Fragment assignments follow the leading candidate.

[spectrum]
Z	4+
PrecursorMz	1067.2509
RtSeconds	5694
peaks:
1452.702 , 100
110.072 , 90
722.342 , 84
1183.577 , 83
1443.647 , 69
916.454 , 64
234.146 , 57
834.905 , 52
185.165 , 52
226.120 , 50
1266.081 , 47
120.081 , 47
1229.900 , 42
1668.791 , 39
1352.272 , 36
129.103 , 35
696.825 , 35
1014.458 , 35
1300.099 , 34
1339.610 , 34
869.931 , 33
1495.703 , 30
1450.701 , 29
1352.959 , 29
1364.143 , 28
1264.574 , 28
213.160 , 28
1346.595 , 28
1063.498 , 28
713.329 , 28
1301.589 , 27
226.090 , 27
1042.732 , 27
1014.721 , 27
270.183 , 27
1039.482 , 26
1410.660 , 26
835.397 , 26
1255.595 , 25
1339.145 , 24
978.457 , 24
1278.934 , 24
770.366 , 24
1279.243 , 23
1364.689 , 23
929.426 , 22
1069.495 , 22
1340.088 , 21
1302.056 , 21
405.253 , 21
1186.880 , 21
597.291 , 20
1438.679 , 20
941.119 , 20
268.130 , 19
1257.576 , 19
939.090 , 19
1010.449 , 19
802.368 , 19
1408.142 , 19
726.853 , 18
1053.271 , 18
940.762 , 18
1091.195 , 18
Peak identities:
ion	m/z
y2 +SK	234.146
y5 +TFD	597.291
y8 +FYA	978.457
y12	1452.702
y12++	726.853
y21++	1264.574
y22++ +A	1300.099
y23++ +K	1364.143
y30+++	1186.880
b2 +VI	213.160
b3 +G	270.183
b11	1255.595
b12++ +H	696.825
b13++ +F	770.366
b15++ +KA	869.931
b32+++	1257.576
y1-H2O	129.103
a2	185.165
immonium H	110.072
immonium F	120.081
ID: VIGYFKSEDSEHFKAFEDAAEEFHPYITFYATFDSK
How sure: probable, 90%
Competing matches: none found
Modified residues: none | Chemical formula: C201H273N43O61 | Theoretical neutral mass: 4264.9582 Da | Precursor error: +3.8 ppm | Matched intensity: 35% | Bond coverage: 13 of 35 | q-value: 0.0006 | From protein: Calsequestrin (CASQ1, A0A6J0U028) | Taxon: Pogona vitticeps | Precursor neutral mass: 4264.974 Da

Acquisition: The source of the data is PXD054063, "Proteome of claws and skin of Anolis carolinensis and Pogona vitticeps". Species listed for the study: Anolis carolinensis and Pogona vitticeps. Sample conditions: material: back skin. enzyme=trypsin. Data were collected with HCD fragmentation on Orbitrap Exploris 480.